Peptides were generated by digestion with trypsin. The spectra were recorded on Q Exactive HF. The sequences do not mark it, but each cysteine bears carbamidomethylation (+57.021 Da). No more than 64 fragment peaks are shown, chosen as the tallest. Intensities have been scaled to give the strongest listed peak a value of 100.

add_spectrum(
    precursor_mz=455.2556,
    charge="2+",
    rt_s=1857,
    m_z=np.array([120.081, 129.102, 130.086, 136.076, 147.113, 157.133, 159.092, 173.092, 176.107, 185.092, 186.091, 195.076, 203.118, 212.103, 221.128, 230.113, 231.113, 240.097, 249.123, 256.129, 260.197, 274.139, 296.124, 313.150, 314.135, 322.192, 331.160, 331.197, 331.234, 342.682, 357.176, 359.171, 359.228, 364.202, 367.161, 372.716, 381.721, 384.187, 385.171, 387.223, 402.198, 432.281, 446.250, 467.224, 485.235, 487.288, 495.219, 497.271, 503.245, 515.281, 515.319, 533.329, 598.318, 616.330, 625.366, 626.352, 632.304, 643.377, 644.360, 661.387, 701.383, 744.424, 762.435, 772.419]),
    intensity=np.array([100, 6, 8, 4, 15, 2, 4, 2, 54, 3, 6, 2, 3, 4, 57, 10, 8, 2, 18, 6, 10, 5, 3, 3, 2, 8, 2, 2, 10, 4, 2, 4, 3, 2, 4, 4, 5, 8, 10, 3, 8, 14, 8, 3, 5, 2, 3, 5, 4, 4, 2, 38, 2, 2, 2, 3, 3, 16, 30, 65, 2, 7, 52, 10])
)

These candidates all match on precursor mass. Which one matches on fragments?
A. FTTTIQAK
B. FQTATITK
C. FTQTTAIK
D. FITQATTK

Best fit: C

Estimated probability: 99%
Ions assigned: 120.081 = imm F, 129.102 = y1-H2O, 130.086 = y1-NH3, 147.113 = y1, 173.092 = int(TA), 212.103 = int(TQ-H2O), 221.128 = a2, 230.113 = int(TQ), 231.113 = b2-H2O, 249.123 = b2, 256.129 = int(TTA-H2O), 260.197 = y2, 274.139 = int(TTA), 313.150 = int(TQT-H2O), 322.192 = y6-H2O²⁺, 331.160 = int(TQT), 331.197 = y6²⁺, 331.234 = y3, 359.171 = b3-H2O, 372.716 = y7-H2O²⁺, 381.721 = y7²⁺, 387.223 = int(TTAI), 402.198 = int(QTTA), 432.281 = y4, 446.250 = prec-H2O²⁺, 515.319 = y5-H2O, 533.329 = y5, 632.304 = b6-H2O, 643.377 = y6-H2O, 644.360 = y6-NH3, 661.387 = y6, 744.424 = y7-H2O, 762.435 = y7